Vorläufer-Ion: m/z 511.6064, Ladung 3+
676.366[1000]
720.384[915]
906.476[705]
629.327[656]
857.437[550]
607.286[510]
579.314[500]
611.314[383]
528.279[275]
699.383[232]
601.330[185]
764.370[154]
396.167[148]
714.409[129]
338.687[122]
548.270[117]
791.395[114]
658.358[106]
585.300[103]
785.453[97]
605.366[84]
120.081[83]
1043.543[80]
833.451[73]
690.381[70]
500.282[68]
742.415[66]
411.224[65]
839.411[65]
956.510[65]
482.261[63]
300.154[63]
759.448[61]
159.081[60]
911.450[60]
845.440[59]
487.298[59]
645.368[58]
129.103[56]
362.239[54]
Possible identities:
1) ERIETIDPPAYTK (confidence 0.99)
Chemical formula: C68H109N17O23 | Calculated mass: 1531.7882 Da | Mass error: +6.0 ppm | Matched intensity: 51% | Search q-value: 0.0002 | Source protein: 2-oxoglutarate dehydrogenase, mitochondrial (PPAR00522_LOCUS21743, A0A7S0YTI5) | Position in protein: 219-231 | Residues whose order the peaks leave open: E1-E4, Y11-K13
Peak labels:
411.224  y3
482.261  y4
579.314  y5
676.366  y6
338.687  y6++
791.395  y7
528.279  b4
629.327  b5
742.415  b6
857.437  b7
129.103  y1-H2O
658.358  y6-H2O
611.314  b5-H2O
500.282  a4
601.330  a5

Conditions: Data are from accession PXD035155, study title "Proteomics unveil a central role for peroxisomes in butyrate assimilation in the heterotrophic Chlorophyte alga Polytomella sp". Organism of origin: Polytomella sp. SAG 198.80. Sample details: strain: SAG 198.80; material: cells; medium: HAP medium with acetate (1 gC/L); time: exponential growth phase. The proteins were cleaved with trypsin. What were the spectra measured on? Q Exactive HF.